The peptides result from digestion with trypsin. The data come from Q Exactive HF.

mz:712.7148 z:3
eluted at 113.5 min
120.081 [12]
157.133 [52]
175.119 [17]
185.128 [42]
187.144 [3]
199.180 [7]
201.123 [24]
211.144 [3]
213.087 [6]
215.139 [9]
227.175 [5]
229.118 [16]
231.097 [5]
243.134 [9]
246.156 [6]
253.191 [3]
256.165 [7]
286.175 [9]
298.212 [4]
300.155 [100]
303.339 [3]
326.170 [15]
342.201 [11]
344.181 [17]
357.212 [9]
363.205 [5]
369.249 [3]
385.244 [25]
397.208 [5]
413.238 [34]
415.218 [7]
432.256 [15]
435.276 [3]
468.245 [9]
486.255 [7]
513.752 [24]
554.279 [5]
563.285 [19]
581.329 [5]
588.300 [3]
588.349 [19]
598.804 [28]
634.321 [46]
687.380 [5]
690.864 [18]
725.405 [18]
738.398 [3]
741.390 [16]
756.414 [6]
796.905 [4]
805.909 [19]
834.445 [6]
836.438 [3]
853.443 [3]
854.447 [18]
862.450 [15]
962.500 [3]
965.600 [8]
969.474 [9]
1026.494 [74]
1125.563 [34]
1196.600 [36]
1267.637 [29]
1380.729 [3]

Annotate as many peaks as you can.
m/z 300.16: b3
m/z 1026.49: y10
m/z 157.13: a2
m/z 634.32: y13(2+)
m/z 185.13: b2
m/z 1196.60: y12
m/z 1125.56: y11
m/z 413.24: b4
m/z 1267.64: y13
m/z 598.80: y12(2+)
m/z 385.24: a4
m/z 201.12: LD-CO internal
m/z 513.75: y10(2+)
m/z 563.29: y11(2+)
m/z 805.91: y16(2+)
m/z 588.35: y6
m/z 725.41: y7
m/z 690.86: y14(2+)
m/z 854.45: y8
m/z 175.12: y1
m/z 344.18: IET internal
m/z 741.39: y15(2+)
m/z 229.12: LD internal
m/z 862.45: y17(2+)
m/z 432.26: y4
m/z 326.17: IET-H2O internal
m/z 342.20: LDI internal
m/z 215.14: TL internal
m/z 969.47: y9
m/z 243.13: IE internal
m/z 286.18: TLA internal
m/z 357.21: TLAA internal
m/z 199.18: II-CO internal
m/z 415.22: ETLA internal
m/z 256.17: LAA internal
m/z 213.09: ET-H2O internal
m/z 756.41: b7
m/z 246.16: y2
m/z 363.21: y7(2+)
m/z 227.18: II internal
m/z 231.10: ET internal
m/z 554.28: y11-H2O(2+)
m/z 796.91: y16-H2O(2+)
m/z 1380.73: y14
m/z 187.14: TL-CO internal
m/z 836.44: y8-H2O
m/z 738.40: b7-H2O
m/z 853.44: y17-H2O(2+)

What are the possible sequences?
#1 ALDIIETLAAVGDEHGVSVAR (0.99)